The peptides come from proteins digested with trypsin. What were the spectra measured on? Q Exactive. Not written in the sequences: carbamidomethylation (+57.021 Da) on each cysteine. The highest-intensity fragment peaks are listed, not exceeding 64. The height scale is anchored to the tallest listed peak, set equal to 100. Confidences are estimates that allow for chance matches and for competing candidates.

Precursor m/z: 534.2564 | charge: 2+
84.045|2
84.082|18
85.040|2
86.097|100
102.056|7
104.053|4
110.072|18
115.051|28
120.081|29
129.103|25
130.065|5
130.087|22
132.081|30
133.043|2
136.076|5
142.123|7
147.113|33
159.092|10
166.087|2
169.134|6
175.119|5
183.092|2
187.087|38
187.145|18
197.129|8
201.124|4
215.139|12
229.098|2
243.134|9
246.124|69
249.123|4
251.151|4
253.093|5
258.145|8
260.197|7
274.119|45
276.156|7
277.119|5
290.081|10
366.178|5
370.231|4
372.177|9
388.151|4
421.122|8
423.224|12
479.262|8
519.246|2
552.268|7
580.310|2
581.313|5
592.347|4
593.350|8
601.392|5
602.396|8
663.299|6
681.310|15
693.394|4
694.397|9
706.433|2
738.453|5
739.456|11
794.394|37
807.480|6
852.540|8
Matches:
#1 SWLEEFEK, probability 99%
Elemental formula: C50H70N10O16
Matched intensity: 61%
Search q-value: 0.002
Measured neutral mass: 1066.498 Da
Annotation: 86.097 (imm L/I), 246.124 (a2), 274.119 (b2), 794.394 (y6), 147.113 (y1), 120.081 (imm F), 129.103 (y1-18), 130.087 (y1-17), 84.082 (imm K-17), 681.310 (y5), 215.139 (int. LE-28), 423.224 (y3), 159.092 (imm W), 372.177 (int. LEE), 243.134 (int. LE), 258.145 (y2-18), 102.056 (imm E), 552.268 (y4), 276.156 (y2), 663.299 (y5-18), 277.119 (int. EF), 249.123 (int. EF-28), 519.246 (int. LEEF), 84.045 (imm E-18)